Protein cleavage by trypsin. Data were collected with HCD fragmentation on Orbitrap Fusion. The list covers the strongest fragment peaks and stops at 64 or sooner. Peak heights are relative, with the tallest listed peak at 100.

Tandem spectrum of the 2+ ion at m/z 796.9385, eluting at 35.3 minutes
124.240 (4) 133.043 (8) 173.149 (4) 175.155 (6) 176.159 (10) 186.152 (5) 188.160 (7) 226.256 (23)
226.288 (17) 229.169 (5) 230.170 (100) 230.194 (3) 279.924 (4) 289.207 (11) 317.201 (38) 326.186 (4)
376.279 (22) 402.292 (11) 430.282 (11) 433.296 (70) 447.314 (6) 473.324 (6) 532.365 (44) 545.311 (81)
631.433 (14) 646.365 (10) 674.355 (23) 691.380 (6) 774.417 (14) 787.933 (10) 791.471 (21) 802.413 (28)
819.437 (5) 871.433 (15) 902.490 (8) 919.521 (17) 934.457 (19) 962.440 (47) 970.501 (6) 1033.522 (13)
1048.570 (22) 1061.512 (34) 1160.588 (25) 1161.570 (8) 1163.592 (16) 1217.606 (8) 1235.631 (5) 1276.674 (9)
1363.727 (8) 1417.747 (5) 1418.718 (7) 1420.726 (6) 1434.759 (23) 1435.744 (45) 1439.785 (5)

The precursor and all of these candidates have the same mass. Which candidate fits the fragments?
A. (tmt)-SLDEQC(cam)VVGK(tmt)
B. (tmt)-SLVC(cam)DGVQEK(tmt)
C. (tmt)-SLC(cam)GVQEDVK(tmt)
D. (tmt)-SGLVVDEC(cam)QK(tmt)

Selected: A, (tmt)-SLDEQC(cam)VVGK(tmt). b and y ions that find a matching peak: 18 for A, 6 for B, 6 for C and 4 for D.

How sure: high
Peak identities: [(230.170, "cleaved tag"), (545.311, "b3"), (433.296, "y2"), (962.440, "b6"), (532.365, "y3"), (317.201, "b1"), (1061.512, "b7"), (802.413, "b5"), (1160.588, "b8"), (674.355, "b4"), (1048.570, "y7"), (376.279, "y1"), (791.471, "y5"), (919.521, "y6"), (1163.592, "y8"), (631.433, "y4"), (774.417, "a5"), (1033.522, "a7"), (402.292, "a2"), (289.207, "a1"), (430.282, "b2"), (787.933, "parent-H2O(2+)"), (1276.674, "y9"), (133.043, "immonium C(cam)"), (902.490, "y6-NH3"), (1217.606, "b9")]